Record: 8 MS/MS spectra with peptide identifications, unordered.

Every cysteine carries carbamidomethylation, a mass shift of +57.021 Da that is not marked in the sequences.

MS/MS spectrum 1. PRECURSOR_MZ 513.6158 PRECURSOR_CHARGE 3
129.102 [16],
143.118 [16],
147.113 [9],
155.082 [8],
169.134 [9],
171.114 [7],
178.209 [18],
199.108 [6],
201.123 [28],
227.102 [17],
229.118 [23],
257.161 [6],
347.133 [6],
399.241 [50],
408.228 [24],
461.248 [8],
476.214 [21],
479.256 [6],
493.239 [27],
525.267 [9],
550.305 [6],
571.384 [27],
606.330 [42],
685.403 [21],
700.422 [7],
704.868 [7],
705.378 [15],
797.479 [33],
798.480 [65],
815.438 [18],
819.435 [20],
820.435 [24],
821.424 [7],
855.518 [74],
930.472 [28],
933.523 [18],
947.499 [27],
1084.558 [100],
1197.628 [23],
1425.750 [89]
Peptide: IDIIHQNVIW(+31.99)QK (90%)
Labelled peaks:
y1 +K: 147.113
y3 +W(+31.99)Q: 493.239
y4 +I: 606.330
y6 +NV: 819.435
y7 +Q: 947.499
y8 +H: 1084.558
y9 +I: 1197.628
y11 +DI: 1425.750
b2 +ID: 229.118
b8: 933.523
y1-H2O: 129.102
y2-H2O: 257.161
y3-NH3: 476.214
y7-NH3: 930.472
y11-NH3^2+: 704.868
a2: 201.123
internal W(+31.99)Q: 347.133

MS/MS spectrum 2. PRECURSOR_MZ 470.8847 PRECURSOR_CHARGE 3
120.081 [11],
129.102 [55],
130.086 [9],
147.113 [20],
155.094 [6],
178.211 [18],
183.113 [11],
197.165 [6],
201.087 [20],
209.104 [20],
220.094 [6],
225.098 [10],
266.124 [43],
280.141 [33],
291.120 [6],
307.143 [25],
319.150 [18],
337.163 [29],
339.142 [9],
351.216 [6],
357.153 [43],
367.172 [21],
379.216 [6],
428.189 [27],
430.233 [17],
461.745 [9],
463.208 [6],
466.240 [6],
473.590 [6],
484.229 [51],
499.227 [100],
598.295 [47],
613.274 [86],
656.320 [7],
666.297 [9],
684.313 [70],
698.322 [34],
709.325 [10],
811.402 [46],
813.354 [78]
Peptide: HQAFEAEVAAHSN (99%)
Labelled peaks:
y2 +SN: 220.094
y3 +H: 357.153
y4 +A: 428.189
y5 +A: 499.227
y6 +V: 598.295
b2 +HQ: 266.124
b3 +A: 337.163
b4 +F: 484.229
b5 +E: 613.274
b5^2+: 307.143
b6 +A: 684.313
b7 +E: 813.354
y3-H2O: 339.142
y7-H2O: 709.325
b3-H2O: 319.150
b6-H2O: 666.297
a6: 656.320
internal EA: 201.087
internal AH: 209.104
internal HS: 225.098
internal AAH: 280.141
internal AAHS: 367.172
imm(F): 120.081

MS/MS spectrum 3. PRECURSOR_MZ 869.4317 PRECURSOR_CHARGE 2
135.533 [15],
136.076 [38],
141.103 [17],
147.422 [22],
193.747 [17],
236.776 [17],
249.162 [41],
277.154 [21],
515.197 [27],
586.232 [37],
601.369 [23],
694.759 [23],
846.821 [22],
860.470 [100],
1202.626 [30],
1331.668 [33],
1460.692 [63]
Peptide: IYEEDNICVLEALR isolated at M+1 (90%)
Labelled peaks:
y5: 601.369
y7 +CV: 860.470
y10 +DNI: 1202.626
y11 +E: 1331.668
b2 +IY: 277.154
a2: 249.162
imm(Y): 136.076

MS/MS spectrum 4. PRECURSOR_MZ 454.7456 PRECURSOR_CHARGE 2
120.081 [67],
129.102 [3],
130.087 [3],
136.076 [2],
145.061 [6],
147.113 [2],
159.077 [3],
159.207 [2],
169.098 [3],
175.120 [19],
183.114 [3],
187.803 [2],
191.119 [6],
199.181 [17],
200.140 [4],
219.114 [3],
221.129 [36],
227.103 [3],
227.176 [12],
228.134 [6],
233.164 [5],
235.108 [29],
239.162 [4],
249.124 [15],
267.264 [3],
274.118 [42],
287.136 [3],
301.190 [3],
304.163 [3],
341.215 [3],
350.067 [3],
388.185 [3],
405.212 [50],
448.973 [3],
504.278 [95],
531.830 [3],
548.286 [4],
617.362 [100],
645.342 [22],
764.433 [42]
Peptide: (+43.01)-TFLVTER (90%)
Labelled peaks:
y1 +R: 175.120
y2 +E: 304.163
y5 +LVT: 617.362
y6 +F: 764.433
b1 +(+43.01)-T: 145.061
b3 +FL: 405.212
b4 +V: 504.278
y2-NH3: 287.136
y3-NH3: 388.185
b2-H2O: 274.118
imm(F): 120.081

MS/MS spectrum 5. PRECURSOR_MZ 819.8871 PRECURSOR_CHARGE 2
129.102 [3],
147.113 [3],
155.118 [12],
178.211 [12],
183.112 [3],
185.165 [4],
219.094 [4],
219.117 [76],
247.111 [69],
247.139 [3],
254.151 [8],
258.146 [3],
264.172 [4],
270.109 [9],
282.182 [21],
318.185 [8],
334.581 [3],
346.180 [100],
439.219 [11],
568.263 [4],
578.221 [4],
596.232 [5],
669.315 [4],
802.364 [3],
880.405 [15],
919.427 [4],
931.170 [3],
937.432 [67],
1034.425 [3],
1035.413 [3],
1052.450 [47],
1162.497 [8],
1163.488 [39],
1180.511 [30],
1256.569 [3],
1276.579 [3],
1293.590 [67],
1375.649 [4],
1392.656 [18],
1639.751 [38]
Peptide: M(+15.99)VVIQDGPNTEYEK (99%)
Labelled peaks:
y1 +K: 147.113
y3 +YE: 439.219
y4 +E: 568.263
y5 +T: 669.315
y7 +PN: 880.405
y8 +G: 937.432
y9 +D: 1052.450
y10 +Q: 1180.511
y11 +I: 1293.590
y12 +V: 1392.656
b2 +M(+15.99)V: 247.111
b3 +V: 346.180
y1-H2O: 129.102
y2-H2O: 258.146
y8-H2O: 919.427
y9-NH3: 1035.413
y10-H2O: 1162.497
y10-NH3: 1163.488
y11-NH3: 1276.579
y12-NH3: 1375.649
b2-CH4SO: 183.112
b3-CH4SO: 282.182
a2: 219.117
a3: 318.185
internal DGP: 270.109

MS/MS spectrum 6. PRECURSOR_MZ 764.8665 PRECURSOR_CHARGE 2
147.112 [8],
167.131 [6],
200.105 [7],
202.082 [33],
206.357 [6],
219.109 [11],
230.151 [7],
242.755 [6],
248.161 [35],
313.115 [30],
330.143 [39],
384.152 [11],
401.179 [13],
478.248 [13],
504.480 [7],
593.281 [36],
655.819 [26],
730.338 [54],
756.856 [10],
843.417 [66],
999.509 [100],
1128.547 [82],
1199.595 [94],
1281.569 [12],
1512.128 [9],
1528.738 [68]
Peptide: SNQAEGVLHDTETK (99%)
Labelled peaks:
y1 +K: 147.112
y2 +T: 248.161
y4 +TE: 478.248
y5 +D: 593.281
y6 +H: 730.338
y7 +L: 843.417
y9 +GV: 999.509
y10 +E: 1128.547
y11 +A: 1199.595
b2 +SN: 202.082
b3 +Q: 330.143
b4 +A: 401.179
b12: 1281.569
y2-H2O: 230.151
y12-NH3^2+: 655.819
b3-NH3: 313.115
b4-NH3: 384.152
internal QA: 200.105

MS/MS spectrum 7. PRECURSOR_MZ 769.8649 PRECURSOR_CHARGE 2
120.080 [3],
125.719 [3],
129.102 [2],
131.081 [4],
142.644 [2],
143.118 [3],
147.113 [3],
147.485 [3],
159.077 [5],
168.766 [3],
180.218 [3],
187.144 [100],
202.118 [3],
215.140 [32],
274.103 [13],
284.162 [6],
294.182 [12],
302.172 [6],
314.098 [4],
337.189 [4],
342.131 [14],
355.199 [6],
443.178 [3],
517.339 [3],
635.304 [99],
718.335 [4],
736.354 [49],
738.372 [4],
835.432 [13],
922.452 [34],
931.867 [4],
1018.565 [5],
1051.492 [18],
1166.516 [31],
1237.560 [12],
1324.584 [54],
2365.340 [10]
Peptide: TLSADESVTPEDFK (99%)
Labelled peaks:
y1 +K: 147.113
y2 +F: 294.182
y5 +PED: 635.304
y6 +T: 736.354
y7 +V: 835.432
y8 +S: 922.452
y9 +E: 1051.492
y10 +D: 1166.516
y11 +A: 1237.560
y12 +S: 1324.584
b2 +TL: 215.140
b3 +S: 302.172
y1-H2O: 129.102
y6-H2O: 718.335
b3-H2O: 284.162
b4-H2O: 355.199
a2: 187.144
internal SA-CO: 131.081
internal SA: 159.077
internal SAD: 274.103
internal PED: 342.131
internal TPED: 443.178
imm(F): 120.080

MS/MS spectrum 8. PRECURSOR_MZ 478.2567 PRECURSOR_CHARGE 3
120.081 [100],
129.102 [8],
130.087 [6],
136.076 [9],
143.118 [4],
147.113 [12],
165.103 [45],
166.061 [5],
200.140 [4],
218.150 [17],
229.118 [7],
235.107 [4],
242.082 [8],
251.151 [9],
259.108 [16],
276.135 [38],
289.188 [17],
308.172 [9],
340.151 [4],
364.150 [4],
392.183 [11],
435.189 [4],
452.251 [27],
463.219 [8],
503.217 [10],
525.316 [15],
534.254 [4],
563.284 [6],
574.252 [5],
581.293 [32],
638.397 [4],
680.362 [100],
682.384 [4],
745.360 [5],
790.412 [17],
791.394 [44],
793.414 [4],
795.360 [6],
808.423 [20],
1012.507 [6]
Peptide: IHGLN(+0.98)GDSIGHLAK (85%); something unlisted (15%)
Labelled peaks:
y1 +K: 147.113
y2 +A: 218.150
y5 +GHL: 525.316
y6 +I: 638.397
y10: 1012.507
b2 +IH: 251.151
b3 +G: 308.172
b8: 795.360
y1-H2O: 129.102
y1-NH3: 130.087
y2-H2O: 200.140

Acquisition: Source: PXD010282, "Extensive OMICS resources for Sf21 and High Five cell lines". Species listed for the study: Spodoptera frugiperda and Trichoplusia ni. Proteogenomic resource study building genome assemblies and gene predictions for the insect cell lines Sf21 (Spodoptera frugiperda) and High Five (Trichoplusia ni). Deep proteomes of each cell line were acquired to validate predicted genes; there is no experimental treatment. Digested with trypsin. Charge deconvolution was applied to those fragments whose charge was readable.